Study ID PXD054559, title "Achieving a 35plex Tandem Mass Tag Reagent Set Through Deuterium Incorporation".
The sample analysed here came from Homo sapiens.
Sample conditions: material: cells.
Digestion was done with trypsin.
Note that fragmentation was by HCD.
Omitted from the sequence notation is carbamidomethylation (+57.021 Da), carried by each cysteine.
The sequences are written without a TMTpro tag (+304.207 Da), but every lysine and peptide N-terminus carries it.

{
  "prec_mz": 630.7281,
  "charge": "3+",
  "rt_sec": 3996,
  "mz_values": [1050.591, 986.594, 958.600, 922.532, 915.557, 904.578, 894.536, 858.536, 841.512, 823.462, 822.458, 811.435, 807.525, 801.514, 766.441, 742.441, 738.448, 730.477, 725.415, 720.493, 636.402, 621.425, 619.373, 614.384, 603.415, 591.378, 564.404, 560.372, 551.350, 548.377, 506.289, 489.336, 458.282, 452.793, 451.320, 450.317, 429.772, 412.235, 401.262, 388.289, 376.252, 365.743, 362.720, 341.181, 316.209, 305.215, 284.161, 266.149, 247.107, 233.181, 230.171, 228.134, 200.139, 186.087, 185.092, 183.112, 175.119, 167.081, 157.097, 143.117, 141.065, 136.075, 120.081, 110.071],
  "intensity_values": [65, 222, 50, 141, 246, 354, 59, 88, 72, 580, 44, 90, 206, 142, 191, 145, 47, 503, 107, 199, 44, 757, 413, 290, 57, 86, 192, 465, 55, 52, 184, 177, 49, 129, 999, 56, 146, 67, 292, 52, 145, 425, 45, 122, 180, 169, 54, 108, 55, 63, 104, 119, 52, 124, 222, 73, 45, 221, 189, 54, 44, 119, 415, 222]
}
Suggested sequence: ALAAVAGGAPSVGIK [99%]
Modified residues: only the fixed ones
Molecular formula: C73[13C]14H150N18[15N]4O23
Cleavages seen: 13 of 14
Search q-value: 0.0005
Protein match: Proteasome subunit alpha type-2 (PSMA2, P25787)
Species: Homo sapiens
Specificity: one end was not made by the enzyme
Residues whose order the peaks leave open: A4-V5
Annotation: int VG = 157.097, int PS-H2O = 167.081, int PS = 185.092, int AGG = 186.087, int VAG = 228.134, int PSV-H2O = 266.149, int PSV = 284.161, intact tag = 305.215, int PSVG = 341.181, b1 = 376.252, y1 = 451.320, y6²⁺ = 452.793, b2 = 489.336, b3 = 560.372, y2 = 564.404, y3-H2O = 603.415, y3 = 621.425, y4 = 720.493, b5 = 730.477, b6 = 801.514, y5 = 807.525, b7 = 858.536, y6 = 904.578, b8 = 915.557, a9 = 958.600, b9 = 986.594